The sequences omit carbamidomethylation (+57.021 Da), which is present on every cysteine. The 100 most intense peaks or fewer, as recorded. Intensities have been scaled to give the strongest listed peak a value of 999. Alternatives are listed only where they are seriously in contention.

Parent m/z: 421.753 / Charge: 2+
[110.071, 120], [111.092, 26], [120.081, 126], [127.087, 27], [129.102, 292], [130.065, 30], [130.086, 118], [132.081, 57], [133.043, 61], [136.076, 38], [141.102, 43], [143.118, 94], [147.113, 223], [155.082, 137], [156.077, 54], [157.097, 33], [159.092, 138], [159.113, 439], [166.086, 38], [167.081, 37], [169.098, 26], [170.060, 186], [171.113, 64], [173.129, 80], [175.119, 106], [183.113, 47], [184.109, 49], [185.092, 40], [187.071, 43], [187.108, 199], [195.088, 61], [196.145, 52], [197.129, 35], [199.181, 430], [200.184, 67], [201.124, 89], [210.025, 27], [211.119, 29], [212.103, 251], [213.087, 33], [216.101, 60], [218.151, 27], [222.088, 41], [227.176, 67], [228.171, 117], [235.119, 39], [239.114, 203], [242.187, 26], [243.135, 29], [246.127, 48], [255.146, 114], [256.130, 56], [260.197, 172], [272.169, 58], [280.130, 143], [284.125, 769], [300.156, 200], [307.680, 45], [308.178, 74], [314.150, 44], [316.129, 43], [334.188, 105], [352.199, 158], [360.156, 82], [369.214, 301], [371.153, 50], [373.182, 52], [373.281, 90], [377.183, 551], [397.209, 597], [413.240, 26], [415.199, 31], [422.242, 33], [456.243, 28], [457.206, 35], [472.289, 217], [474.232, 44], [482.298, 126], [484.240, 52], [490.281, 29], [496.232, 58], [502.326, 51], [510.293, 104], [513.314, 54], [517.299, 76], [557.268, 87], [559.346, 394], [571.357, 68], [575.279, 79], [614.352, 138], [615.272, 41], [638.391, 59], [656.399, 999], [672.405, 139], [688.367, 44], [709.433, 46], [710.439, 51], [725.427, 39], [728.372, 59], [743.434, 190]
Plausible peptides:
1. VSPGEILK (confidence 0.99)
PTMs: none
Formula: C38H67N9O12
Matched intensity: 42%
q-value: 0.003
Protein: RRP15-like protein (Rrp15, Q9CYX7)
Location: 10-17
Neutral mass: 841.491 Da
Residues whose order the peaks leave open: none
Peak labels: 129.102 y1-H2O, 130.086 y1-NH3, 147.113 y1, 159.113 a2, 169.098 b2-H2O, 187.108 b2, 242.187 y2-H2O, 260.197 y2, 284.125 internal PGE, 300.156 internal GEI, 373.281 y3, 397.209 internal PGEI, 413.240 parent-NH3++, 502.326 y4, 510.293 internal PGEIL, 559.346 y5, 638.391 y6-H2O, 656.399 y6, 725.427 y7-H2O, 743.434 y7

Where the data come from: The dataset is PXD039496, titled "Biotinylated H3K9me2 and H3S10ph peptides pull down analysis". Taxon: Mus musculus. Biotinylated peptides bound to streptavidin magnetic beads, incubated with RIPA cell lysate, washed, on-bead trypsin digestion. Experimental condition: strain: EGFP-SSC cell line; material: spermatogonial stem cell lysate; time: 48 h differentiation co-culture; extract: biotin-streptavidin peptide pull-down, on-bead digest. Protein digestion was performed with trypsin. Measurements were performed with Orbitrap Fusion Lumos as the instrument. Multiply charged fragments may be listed at their singly charged m/z, since the data were charge-deconvoluted.